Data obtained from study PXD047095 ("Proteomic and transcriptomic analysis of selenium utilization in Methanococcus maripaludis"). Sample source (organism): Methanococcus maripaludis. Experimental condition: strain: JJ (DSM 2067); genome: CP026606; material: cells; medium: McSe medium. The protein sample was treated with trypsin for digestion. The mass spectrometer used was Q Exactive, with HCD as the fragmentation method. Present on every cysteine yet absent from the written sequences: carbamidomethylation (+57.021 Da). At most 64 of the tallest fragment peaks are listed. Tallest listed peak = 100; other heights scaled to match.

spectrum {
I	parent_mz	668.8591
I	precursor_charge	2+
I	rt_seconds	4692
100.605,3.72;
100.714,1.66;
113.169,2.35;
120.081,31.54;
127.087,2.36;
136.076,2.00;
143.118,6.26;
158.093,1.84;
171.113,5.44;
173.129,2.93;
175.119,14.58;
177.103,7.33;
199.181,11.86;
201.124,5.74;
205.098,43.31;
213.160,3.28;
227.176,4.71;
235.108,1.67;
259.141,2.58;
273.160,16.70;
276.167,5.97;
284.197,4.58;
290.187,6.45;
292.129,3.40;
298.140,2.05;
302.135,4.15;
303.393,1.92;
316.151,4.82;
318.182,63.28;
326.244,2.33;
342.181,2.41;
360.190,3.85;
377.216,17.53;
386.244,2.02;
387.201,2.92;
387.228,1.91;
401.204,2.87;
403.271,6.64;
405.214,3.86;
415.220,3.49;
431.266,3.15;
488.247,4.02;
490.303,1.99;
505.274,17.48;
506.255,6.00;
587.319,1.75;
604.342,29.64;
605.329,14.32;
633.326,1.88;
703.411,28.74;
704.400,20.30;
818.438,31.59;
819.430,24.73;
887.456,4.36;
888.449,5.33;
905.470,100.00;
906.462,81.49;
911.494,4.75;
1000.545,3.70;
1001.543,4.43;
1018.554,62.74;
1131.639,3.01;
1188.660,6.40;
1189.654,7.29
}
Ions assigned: 120.081: imm(F) | 143.118: internal-GI-CO | 158.093: y1-NH3 | 171.113: internal-GI | 173.129: internal-LS-CO | 175.119: y1 | 177.103: a2 | 199.181: internal-IL-CO | 201.124: internal-LS | 205.098: b2 | 227.176: internal-IL | 259.141: y2-NH3 | 276.167: y2 | 284.197: internal-GIL | 290.187: a3 | 298.140: internal-LSD-H2O | 302.135: internal-SDV | 316.151: internal-LSD | 318.182: b3 | 360.190: y3-NH3 | 377.216: y3 | 401.204: internal-SDVV | 403.271: a4 | 415.220: internal-LSDV | 431.266: b4 | 488.247: y4-NH3 | 505.274: y4 | 587.319: y5-NH3 | 604.342: y5 | 605.329: a6 | 633.326: b6 | 703.411: y6 | 818.438: y7 | 887.456: y8-H2O | 888.449: y8-NH3 | 905.470: y8 | 1000.545: y9-H2O | 1001.543: y9-H2O 13C | 1018.554: y9 | 1131.639: y10 | 1188.660: y11 | 1189.654: y11 13C
Shortlist:
1) FGILSDVVQTTR picked at isotope +1, probability 90%
Modifications: none
Chemical formula: C59H98N16O19
Explained intensity: 75%
Bond coverage: 11 of 11